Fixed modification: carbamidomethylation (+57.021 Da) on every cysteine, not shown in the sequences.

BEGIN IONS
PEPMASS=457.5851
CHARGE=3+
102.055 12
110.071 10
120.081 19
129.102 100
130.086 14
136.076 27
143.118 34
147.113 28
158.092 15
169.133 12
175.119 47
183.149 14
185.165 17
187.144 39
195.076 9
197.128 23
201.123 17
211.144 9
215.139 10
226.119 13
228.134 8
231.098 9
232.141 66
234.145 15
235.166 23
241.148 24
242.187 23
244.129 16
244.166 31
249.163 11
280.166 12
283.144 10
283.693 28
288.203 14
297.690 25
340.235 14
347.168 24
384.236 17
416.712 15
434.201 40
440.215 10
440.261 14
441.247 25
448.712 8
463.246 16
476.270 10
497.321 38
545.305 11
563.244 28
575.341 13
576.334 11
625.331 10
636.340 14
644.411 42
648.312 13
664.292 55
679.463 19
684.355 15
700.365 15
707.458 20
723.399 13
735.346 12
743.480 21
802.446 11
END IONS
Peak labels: 102.055 imm E | 158.092 y1-NH3 | 175.119 y1 | 228.134 b2 | 232.141 y2 | 249.163 b4^2 | 297.690 b5^2 | 347.168 y3 | 384.236 b3 | 434.201 y4 | 497.321 b4 | 563.244 y5 | 636.340 y11^2 | 664.292 y6 | 679.463 a6 | 707.458 b6
Shortlist:
1) VQRIPITESN[+0.9840]GR, probability 0.99
Mods: deamidation on N10
Measured neutral mass: 1369.733 Da

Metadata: The sample derives from Borreliella burgdorferi.